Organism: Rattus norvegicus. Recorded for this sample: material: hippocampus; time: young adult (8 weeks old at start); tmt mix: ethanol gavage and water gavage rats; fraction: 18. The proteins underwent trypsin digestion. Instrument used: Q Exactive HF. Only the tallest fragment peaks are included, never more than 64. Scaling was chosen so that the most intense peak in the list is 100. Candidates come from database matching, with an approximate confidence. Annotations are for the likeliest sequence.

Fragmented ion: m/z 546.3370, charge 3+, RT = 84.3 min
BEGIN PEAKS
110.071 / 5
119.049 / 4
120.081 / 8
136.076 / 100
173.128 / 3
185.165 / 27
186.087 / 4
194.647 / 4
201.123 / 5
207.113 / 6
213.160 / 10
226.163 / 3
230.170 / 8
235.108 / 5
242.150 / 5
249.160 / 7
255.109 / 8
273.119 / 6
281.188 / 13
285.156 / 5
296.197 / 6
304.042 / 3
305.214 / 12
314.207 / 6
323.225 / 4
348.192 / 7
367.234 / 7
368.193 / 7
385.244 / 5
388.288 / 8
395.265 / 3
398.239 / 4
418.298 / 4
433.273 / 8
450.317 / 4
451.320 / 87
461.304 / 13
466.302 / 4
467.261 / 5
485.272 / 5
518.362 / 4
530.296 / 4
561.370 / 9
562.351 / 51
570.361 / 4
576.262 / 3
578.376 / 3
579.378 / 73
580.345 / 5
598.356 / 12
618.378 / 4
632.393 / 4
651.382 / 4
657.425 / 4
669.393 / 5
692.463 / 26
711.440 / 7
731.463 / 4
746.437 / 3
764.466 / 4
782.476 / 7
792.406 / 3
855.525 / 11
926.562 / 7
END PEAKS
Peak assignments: y1 at 451.320, y1(2+) at 226.163, y2 at 579.378, y3 at 692.463, y4 at 855.525, y5 at 926.562, b2 at 213.160, b4 at 398.239, b5 at 485.272, b6 at 598.356, b7 at 711.440, b8 at 782.476, y2-18 at 561.370, y2-17 at 562.351, b5-18 at 467.261, b6-18 at 580.345, b8-18 at 764.466, a2 at 185.165, a6 at 570.361, int(SI-28) at 173.128, int(GQ) at 186.087, int(SI) at 201.123, int(AY-28) at 207.113, int(AY) at 235.108, int(LQ) at 242.150, int(GQS-18) at 255.109, int(GQS) at 273.119, int(VGQ) at 285.156, int(SII-18) at 296.197, int(SII) at 314.207, int(IAY) at 348.192, int(SIIA) at 385.244, imm Y at 136.076, intact tag at 305.214
Peptide: LVGQSIIAYLQK(tmtpro)
How sure: 99%
Other possibilities: none
Backbone bonds with an ion: 9 of 11
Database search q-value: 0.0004
Organism: Rattus norvegicus
Measured neutral mass: 1635.989 Da